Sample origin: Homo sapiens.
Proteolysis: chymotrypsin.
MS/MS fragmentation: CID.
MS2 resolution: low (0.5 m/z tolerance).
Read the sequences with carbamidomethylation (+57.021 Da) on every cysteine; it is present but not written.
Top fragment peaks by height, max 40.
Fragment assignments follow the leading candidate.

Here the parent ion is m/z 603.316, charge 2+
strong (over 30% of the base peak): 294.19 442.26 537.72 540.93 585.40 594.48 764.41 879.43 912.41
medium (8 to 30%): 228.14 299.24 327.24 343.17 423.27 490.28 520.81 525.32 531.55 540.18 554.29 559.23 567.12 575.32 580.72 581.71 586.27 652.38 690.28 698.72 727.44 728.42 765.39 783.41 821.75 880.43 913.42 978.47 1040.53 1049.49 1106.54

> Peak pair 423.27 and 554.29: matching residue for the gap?
The distance between the peaks is 131.02, which fits the residue mass of methionine (M), 131.04.

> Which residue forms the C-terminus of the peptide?
Phenylalanine (F).

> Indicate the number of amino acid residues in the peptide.
11 amino acid residues.

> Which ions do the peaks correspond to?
{"b3": 228.14, "y2": 294.19, "a4": 299.24, "b4": 327.24, "y3": 423.27, "b5": 442.26, "b10++": 520.81, "y9++": 525.32, "y4": 554.29, "parent-H2O++": 594.48, "b7": 652.38, "y6": 764.41, "b8": 783.41, "y7": 879.43, "y7 iso1": 880.43, "b9": 912.41, "b9 iso1": 913.42, "y8": 978.47, "b10": 1040.53, "y9": 1049.49, "y10": 1106.54}

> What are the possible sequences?
VGAVDPIMEKF
P(correct): 0.99

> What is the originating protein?
Argininosuccinate lyase (ASL, P04424), residues 14 to 24.

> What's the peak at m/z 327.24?
The identity of the m/z 327.24 peak is b4: the first 4 residues (VGAV), charge 1+.

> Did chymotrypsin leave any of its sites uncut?
Zero missed sites.

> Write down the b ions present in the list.
b3, b4, b5, b7, b8, b9 and b10.